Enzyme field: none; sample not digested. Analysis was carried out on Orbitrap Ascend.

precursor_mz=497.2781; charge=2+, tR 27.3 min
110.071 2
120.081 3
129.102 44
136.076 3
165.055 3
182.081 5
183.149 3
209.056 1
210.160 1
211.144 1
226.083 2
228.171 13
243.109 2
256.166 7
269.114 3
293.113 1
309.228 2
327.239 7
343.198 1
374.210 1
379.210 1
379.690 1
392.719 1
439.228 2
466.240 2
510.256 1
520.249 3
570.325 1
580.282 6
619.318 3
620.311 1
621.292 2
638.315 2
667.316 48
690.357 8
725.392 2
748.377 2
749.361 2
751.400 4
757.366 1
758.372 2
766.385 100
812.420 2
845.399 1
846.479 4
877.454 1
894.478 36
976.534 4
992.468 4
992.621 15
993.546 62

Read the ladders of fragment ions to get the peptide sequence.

For precursor m/z 497.2781 and charge 2+: neutral mass 992.542 Da.

y ladder, starting at 19.018 for water plus a proton, read from the C-terminus:
y? 379.210: +360.192 = residues not identified by this step
y? 466.240: +87.030 = S
y? 580.282: +114.042 = N
y? 667.316: +87.034 = S
y? 766.385: +99.069 = V
y? 894.478: +128.093 = K
Last y -> MH+ (whole peptide): 99.07 = V

Take a proton (1.007) as the start and read the b series from the N-terminus:
b2 228.171: +227.164 = possibly K + V (order not shown)
b3 327.239: +99.068 = V

These singly charged ions give only part of the sequence: VKVSNS<gap 360.192>.

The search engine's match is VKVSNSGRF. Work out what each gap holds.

Gap 360.192 -> GRF (360.191)
Whole peptide: calculated 992.540 Da, measured 992.542.

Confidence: confident
Marked peaks:
| m/z | ion |
|---|---|
| 120.081 | Imm-F |
| 210.160 | b_2-18 |
| 211.144 | b_2-17 |
| 228.171 | b_2 |
| 309.228 | b_3-18 |
| 327.239 | b_3 |
| 379.210 | y_3 |
| 439.228 | y_8-17(2+) |
| 466.240 | y_4 |
| 580.282 | y_5 |
| 667.316 | y_6 |
| 748.377 | y_7-18 |
| 749.361 | y_7-17 |
| 766.385 | y_7 |
| 877.454 | y_8-17 |
| 894.478 | y_8 |
| 993.546 | p |